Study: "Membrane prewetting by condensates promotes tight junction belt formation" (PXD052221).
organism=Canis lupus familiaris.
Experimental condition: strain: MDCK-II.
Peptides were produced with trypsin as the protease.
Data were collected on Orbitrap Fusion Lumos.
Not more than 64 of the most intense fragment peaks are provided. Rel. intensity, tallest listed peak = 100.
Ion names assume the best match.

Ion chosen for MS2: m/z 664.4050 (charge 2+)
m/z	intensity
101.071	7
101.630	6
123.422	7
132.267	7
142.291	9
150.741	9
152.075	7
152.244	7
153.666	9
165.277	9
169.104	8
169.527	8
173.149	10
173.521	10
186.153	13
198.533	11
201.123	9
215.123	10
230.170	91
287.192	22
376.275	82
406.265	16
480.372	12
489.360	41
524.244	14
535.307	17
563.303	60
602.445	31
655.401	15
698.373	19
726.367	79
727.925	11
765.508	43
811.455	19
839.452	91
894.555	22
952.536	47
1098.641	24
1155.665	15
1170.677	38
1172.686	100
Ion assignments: 376.275 y1 +K[TMT6plex], 489.360 y2 +L, 602.445 y3 +L, 765.508 y4 +Y, 894.555 y5 +E, 287.192 b1 +[TMT6plex]-G, 563.303 b3 +FE, 726.367 b4 +Y, 839.452 b5 +L, 952.536 b6 +L, 406.265 a2, 535.307 a3, 698.373 a4, 811.455 a5, 655.401 parent-H2O(2+), 230.170 tag ion
Proposed peptide: [TMT6plex]-GFEYLLK[TMT6plex]
Chance of being right: 0.99
Modified residues: a TMT 6/10/11-plex tag on the N-terminus and a TMT 6/10/11-plex tag on K7
Monoisotopic mass: 1326.7953 Da
Mass error: +0.1 ppm
Share of listed intensity explained: 65%
Backbone bonds with an ion: 6 of 6
From protein: Eukaryotic elongation factor 2 kinase (EEF2K, A0A8C0RMY7)
Protein positions: 597-603
Species: Canis lupus
Residues the ladder does not order: none